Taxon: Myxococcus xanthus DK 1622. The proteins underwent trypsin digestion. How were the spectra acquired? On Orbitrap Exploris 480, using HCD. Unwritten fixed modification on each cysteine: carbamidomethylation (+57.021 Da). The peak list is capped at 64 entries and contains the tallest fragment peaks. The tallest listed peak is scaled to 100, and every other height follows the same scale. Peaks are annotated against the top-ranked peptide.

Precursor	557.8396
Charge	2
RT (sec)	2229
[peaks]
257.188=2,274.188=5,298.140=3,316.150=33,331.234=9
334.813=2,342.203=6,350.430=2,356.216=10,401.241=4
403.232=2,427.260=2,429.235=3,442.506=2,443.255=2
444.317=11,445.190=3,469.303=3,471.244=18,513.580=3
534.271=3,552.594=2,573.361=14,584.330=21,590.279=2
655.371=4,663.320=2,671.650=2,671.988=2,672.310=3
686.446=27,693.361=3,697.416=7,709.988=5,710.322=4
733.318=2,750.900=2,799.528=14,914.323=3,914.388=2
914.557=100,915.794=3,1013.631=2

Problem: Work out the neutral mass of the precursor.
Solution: (m/z − 1.00728) × 2 = 1113.665 Da.

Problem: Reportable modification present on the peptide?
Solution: None to report.

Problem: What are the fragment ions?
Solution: 331.234 (y3 +LAK), 444.317 (y4 +L), 573.361 (y5 +E), 686.446 (y6 +I), 799.528 (y7 +I), 914.557 (y8 +D), 1013.631 (y9 +V), 316.150 (b3 +TVD), 429.235 (b4 +I), 298.140 (b3-H2O), 401.241 (a4), 342.203 (internal DII), 356.216 (internal IIE), 469.303 (internal IIEL), 471.244 (internal DIIE)

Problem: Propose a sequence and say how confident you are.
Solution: TVDIIELLAK, probability 0.99